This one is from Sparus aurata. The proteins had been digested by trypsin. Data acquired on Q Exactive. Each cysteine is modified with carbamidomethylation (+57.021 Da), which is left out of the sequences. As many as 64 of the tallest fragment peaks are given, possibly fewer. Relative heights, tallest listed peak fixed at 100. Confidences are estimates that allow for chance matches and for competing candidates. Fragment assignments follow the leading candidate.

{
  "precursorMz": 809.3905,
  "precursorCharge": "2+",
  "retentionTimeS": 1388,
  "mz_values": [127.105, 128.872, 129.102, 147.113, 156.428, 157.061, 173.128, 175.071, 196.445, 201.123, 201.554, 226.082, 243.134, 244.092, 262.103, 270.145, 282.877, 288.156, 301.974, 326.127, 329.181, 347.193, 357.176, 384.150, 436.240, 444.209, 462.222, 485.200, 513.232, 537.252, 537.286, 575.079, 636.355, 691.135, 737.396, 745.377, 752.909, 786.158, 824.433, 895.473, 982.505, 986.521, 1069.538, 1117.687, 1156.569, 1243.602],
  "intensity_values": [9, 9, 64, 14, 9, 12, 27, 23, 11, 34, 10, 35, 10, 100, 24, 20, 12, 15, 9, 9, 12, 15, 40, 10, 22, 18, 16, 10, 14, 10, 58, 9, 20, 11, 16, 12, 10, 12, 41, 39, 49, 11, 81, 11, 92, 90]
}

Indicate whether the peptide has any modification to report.
No modifications to list.

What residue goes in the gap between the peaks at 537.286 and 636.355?
Here the gap is 99.069, a match for valine (V) with its residue mass of 99.068.

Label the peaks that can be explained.
147.113 = y1 | 436.240 = y4 | 537.286 = y5 | 636.355 = y6 | 737.396 = y7 | 824.433 = y8 | 895.473 = y9 | 982.505 = y10 | 1069.538 = y11 | 1156.569 = y12 | 1243.602 = y13 | 175.071 = b2 | 262.103 = b3 | 462.222 = b5 | 129.102 = y1-H2O | 157.061 = b2-H2O | 244.092 = b3-H2O | 357.176 = b4-H2O | 444.209 = b5-H2O | 173.128 = int SL-CO | 201.123 = int SL | 270.145 = int SSL-H2O | 288.156 = int SSL

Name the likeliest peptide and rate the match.
SSSLSSSSASTVTSTTK (near certain)